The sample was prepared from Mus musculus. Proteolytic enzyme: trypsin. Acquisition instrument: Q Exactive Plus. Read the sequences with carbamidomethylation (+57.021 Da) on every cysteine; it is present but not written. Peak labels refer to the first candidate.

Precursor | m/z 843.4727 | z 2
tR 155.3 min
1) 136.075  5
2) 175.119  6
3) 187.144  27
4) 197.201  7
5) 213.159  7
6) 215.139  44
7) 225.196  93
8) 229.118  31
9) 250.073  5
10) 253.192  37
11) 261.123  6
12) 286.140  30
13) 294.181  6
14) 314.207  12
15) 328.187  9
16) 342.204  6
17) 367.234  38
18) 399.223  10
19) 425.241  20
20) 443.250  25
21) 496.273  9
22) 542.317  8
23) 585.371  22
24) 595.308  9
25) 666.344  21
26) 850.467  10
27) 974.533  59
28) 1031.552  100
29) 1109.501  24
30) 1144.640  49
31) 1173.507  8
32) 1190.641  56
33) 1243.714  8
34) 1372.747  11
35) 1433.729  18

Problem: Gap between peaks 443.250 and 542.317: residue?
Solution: The gap comes to 99.067. The residue that fits is valine (V), residue mass 99.068.

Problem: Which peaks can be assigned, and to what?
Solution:
175.119 → y1
585.371 → y5
974.533 → y8
1031.552 → y9
1144.640 → y10
1243.714 → y11
1372.747 → y12
215.139 → b2
314.207 → b3
443.250 → b4
542.317 → b5
425.241 → b4-18
187.144 → a2
213.159 → internal LV
229.118 → internal VE
261.123 → internal PY
328.187 → internal VEV
342.204 → internal LVE
367.234 → internal VLGP
399.223 → internal EVLG
136.075 → imm(Y)

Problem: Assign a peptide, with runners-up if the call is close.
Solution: TLVEVLGPYEPLLSR [90%]